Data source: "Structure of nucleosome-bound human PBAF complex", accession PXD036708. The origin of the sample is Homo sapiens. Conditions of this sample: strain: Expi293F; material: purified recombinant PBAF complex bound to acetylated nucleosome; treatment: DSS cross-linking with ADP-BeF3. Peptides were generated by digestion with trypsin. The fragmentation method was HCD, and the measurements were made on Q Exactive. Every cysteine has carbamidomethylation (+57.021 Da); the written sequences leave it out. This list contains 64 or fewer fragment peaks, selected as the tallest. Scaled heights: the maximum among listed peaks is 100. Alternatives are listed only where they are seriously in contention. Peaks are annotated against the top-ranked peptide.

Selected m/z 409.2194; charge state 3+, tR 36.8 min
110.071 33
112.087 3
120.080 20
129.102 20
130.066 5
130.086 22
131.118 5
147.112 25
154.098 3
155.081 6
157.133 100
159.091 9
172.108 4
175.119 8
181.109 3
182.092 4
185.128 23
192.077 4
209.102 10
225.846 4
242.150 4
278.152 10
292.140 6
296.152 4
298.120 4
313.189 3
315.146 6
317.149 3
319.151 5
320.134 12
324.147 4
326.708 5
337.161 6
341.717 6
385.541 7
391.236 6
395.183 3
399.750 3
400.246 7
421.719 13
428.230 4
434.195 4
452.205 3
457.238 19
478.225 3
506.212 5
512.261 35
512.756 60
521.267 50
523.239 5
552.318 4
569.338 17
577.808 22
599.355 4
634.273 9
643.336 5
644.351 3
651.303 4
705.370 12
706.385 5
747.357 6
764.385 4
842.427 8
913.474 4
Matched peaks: 147.11 y1 +K, 278.15 y2 +M, 391.24 y3 +L, 705.37 y5 +WQ, 842.43 y6 +H, 421.72 y6^2+, 913.47 y7 +A, 457.24 y7^2+, 521.27 y8^2+ +Q, 577.81 y9^2+ +L, 385.54 y9^3+, 185.13 b2 +AL, 313.19 b3 +Q, 129.10 y1-H2O, 130.09 y1-NH3, 512.76 y8-NH3^2+, 157.13 a2, 181.11 int. AH-CO, 209.10 int. AH, 242.15 int. LQ, 296.15 int. HW-CO, 315.15 int. WQ, 324.15 int. HW, 337.16 int. QAH, 395.18 int. AHW, 428.23 int. WQL, 452.21 int. HWQ, 523.24 int. QAHW, 110.07 imm H, 159.09 imm W
Interpretation: ALQAHWQLMK
Conf.: 99%
Monoisotopic mass: 1224.6437 Da | Error: -6.0 ppm | Intensity explained: 69% | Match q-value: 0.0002 | Neutral mass: 1224.636 Da